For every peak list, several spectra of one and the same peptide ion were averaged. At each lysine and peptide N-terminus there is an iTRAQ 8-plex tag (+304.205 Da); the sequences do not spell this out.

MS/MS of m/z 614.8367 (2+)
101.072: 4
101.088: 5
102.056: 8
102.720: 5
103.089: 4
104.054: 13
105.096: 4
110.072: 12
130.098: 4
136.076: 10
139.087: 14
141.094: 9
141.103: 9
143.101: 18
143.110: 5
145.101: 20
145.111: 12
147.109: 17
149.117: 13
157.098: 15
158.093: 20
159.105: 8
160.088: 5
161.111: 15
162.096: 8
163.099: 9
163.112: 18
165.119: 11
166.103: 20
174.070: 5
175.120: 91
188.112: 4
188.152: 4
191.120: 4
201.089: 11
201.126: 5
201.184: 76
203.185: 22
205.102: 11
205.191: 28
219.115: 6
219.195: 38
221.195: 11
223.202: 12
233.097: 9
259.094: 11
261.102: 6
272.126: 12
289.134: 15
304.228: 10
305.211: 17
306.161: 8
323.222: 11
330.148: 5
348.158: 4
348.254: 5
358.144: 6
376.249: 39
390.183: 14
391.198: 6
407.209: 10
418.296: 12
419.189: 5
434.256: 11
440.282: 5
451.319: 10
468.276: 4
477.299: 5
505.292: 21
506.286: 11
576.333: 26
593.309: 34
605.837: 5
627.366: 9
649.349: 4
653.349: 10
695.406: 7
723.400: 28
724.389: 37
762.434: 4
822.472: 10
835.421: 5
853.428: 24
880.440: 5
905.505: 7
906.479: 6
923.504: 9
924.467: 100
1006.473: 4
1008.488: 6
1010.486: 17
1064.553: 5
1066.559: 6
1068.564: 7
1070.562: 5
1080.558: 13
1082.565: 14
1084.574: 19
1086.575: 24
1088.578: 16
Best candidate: AEAFVTMR
Conf.: high, 99%
Could also be: -
Modifications: only the fixed ones | Molecular formula: C47[13C]7H89N14[15N]O15S | Bond coverage: 7 of 7 | Source protein: Cyclic pyranopterin monophosphate synthase (moaC, P0A738) | Position in protein: 30-37 | Species: Escherichia coli
Ions assigned: 102.06 -> immonium E, 104.05 -> immonium M, 158.09 -> y_1-NH3, 175.12 -> y_1, 289.13 -> y_2-NH3, 305.21 -> intact tag, 306.16 -> y_2, 330.15 -> int. EAF-H2O, 348.16 -> int. EAF, 348.25 -> a_1, 376.25 -> b_1, 390.18 -> y_3-NH3, 407.21 -> y_3, 477.30 -> a_2, 505.29 -> b_2, 506.29 -> y_4, 576.33 -> b_3, 605.84 -> precursor-H2O++, 653.35 -> y_5, 695.41 -> a_4, 723.40 -> b_4, 724.39 -> y_6, 822.47 -> b_5, 835.42 -> y_7-H2O, 853.43 -> y_7, 905.51 -> b_6-H2O

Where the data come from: The sample was sourced from Escherichia coli. Precursors were fragmented using HCD.